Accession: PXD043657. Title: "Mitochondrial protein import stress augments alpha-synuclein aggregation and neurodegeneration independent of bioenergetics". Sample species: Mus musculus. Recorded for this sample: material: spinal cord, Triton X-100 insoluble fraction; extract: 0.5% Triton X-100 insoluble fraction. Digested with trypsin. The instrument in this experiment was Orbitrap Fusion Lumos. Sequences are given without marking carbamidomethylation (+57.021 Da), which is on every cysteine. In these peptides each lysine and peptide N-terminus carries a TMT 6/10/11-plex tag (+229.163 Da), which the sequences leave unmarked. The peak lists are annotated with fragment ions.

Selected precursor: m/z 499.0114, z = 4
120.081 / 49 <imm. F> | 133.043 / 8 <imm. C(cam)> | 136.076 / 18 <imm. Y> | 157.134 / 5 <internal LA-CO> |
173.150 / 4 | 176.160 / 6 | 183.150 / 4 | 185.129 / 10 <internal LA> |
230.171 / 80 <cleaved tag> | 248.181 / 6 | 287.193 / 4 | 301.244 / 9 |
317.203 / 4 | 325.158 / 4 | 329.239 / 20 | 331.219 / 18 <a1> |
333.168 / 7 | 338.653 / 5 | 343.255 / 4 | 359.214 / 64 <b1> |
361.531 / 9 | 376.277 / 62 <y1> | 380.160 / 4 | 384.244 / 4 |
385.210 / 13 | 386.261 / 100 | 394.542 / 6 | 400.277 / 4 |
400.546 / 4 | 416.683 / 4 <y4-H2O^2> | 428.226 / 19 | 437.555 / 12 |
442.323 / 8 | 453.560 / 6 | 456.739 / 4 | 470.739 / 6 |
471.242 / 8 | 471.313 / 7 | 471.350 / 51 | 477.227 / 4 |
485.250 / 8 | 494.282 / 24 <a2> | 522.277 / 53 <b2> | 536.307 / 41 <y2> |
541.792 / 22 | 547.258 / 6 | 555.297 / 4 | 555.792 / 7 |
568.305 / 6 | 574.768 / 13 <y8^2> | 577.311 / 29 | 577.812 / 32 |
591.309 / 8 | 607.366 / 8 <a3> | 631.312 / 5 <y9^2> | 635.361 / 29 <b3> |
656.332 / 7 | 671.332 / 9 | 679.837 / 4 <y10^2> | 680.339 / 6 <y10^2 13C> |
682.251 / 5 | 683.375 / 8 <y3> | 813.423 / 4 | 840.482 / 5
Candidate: EYLPIGGLAEFCK with a calcium ion in place of two protons (+37.947 Da) (unlocalised)
Reliability: 90%
Organism: Mus musculus
Observed mass: 1992.016 Da